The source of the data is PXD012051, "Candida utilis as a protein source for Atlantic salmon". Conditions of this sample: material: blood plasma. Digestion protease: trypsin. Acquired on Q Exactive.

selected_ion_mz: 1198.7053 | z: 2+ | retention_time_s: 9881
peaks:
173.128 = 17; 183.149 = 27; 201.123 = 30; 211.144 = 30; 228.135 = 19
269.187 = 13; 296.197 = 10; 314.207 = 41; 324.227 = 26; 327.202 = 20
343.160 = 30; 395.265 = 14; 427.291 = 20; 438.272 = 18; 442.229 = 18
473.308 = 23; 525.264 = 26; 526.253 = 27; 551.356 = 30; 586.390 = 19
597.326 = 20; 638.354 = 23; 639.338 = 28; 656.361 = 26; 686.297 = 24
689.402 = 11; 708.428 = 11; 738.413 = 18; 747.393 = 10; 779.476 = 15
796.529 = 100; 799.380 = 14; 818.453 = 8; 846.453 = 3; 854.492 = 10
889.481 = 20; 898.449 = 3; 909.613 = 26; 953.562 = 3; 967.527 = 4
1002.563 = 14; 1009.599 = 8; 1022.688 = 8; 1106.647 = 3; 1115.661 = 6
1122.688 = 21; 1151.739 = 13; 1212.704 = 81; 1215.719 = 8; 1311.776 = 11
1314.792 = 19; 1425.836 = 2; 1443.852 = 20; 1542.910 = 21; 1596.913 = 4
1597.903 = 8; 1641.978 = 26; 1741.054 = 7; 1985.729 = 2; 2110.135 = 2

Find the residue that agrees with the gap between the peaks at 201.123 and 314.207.
Spacing 113.084 -> leucine or isoleucine (L/I), residue mass 113.084.

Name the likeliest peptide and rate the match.
SLIDNLVVVEYELLPIINLVK (confidence 0.99)

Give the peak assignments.
173.128 a2
183.149 internal-LP-CO
201.123 b2
211.144 internal-LP
228.135 internal-NL
296.197 b3-H2O
314.207 b3
324.227 internal-LLP
327.202 internal-NLV
343.160 internal-IDN
438.272 internal-PIIN
442.229 internal-DNLV
473.308 y4
525.264 b5-H2O
526.253 b5-NH3
551.356 internal-PIINL
586.390 y5
638.354 b6-H2O
639.338 b6-NH3
656.361 b6
796.529 y7
854.492 b8
909.613 y8
953.562 b9
1022.688 y9
1151.739 y10
1314.792 y11
1425.836 y12-H2O
1443.852 y12
1542.910 y13
1641.978 y14
1741.054 y15

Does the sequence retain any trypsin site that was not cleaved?
None were missed.